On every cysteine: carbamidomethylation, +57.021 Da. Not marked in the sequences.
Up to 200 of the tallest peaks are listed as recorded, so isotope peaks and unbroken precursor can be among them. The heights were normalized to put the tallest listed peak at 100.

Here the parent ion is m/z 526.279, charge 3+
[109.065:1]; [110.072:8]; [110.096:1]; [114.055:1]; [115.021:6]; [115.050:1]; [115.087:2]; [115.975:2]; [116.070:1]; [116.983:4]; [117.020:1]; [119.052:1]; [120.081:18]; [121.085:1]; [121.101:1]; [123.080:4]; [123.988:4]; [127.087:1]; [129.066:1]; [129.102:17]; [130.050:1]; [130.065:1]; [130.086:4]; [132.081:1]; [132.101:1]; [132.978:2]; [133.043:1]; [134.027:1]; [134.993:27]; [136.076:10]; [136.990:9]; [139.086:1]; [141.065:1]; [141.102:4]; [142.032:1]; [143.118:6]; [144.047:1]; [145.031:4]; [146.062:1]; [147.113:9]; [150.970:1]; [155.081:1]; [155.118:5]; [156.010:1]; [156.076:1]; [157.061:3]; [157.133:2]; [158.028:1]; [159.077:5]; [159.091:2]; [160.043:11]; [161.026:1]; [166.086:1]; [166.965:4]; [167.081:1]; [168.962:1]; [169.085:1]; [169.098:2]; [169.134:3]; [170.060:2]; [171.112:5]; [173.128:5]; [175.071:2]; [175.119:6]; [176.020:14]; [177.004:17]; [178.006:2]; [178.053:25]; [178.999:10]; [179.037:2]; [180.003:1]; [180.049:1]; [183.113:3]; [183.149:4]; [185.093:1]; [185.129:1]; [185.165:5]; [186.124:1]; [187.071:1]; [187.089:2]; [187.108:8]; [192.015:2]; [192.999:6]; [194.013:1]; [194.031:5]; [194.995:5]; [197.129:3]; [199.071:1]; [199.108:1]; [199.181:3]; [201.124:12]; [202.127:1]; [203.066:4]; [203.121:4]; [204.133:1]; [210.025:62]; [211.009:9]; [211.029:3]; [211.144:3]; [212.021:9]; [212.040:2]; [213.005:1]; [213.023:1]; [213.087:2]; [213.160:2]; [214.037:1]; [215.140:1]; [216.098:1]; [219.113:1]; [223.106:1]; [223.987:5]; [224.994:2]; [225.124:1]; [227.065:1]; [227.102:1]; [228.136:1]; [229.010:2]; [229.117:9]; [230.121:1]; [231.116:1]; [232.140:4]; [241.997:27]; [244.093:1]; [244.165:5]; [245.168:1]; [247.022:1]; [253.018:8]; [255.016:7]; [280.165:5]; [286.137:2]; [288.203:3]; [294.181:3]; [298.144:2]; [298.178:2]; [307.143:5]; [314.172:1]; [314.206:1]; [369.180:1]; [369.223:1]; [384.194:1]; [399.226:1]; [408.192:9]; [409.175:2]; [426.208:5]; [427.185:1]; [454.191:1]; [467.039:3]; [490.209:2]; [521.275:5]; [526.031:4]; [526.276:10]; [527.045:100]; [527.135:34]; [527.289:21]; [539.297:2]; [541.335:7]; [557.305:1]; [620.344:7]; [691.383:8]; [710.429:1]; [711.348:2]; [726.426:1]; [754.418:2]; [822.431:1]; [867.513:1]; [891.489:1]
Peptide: SDSVTPVTVAVITCK [0.90]
Mods: only the fixed ones
Chemical formula: C67H117N17O24S
Share of listed intensity explained: 9%
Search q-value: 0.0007
Protein match: Interleukin-36 gamma (IL36G, Q9NZH8)
Species: Homo sapiens
Measured neutral mass: 1575.815 Da
Stretches of unproven order: S1-D2, S3-T5, P6-V7, T8-V9
Ions assigned:
129.102 → y1-H2O
130.086 → y1-NH3
133.043 → imm C(cam)
147.113 → y1
175.071 → a2
203.066 → b2
307.143 → y2
408.192 → y3
490.209 → b5
521.275 → y4
620.344 → y5
691.383 → y6
891.489 → y8

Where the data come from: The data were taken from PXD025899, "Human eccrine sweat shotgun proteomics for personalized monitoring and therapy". Sample organism: Homo sapiens. Sample conditions: material: eccrine sweat; clinical group: healthy. Digestion enzyme: trypsin. Spectra were acquired on Q Exactive Plus. The software merged each recognised isotope cluster into one peak at charge 1.